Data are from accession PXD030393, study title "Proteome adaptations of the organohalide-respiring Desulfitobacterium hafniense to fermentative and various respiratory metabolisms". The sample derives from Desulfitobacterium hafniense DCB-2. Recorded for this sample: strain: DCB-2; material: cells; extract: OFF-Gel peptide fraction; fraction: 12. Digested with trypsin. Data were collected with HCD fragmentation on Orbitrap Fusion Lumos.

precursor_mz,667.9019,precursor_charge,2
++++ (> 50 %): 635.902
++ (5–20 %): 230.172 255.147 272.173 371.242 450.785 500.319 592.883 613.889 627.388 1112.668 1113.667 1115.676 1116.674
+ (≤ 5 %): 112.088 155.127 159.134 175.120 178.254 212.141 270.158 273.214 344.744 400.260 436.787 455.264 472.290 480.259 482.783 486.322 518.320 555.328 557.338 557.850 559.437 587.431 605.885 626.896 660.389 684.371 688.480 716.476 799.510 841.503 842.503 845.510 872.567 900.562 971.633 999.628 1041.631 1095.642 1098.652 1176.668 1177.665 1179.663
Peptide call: [+229.1629]-K[+229.1629]EM[+15.9949]TVPR 0.90
Molecular formula: C52[13C]8H105N13[15N]2O16S | Theoretical neutral mass: 1333.7794 Da | Precursor mass error: +7.4 ppm | Matched intensity: 54% | Bonds covered: 6 of 6 | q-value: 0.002 | Protein match: ABC transporter related (Dhaf_1945, B8FR70) | Organism: Desulfitobacterium hafniense | Measured neutral mass: 1333.789 Da | Residues whose order the peaks leave open: none
Peak identities:
m/z 112.088: imm R-NH3
m/z 175.120: y(1)
m/z 230.172: tag ion
m/z 255.147: y(2)-NH3
m/z 272.173: y(2)
m/z 371.242: y(3)
m/z 455.264: y(4)-NH3
m/z 472.290: y(4)
m/z 482.783: b(4)++
m/z 555.328: y(5)-CH4SO
m/z 559.437: a(1)
m/z 587.431: b(1)
m/z 635.902: precursor-CH4SO++
m/z 684.371: y(6)-CH4SO
m/z 688.480: a(2)
m/z 716.476: b(2)
m/z 799.510: b(3)-CH4SO
m/z 900.562: b(4)-CH4SO
m/z 999.628: b(5)-CH4SO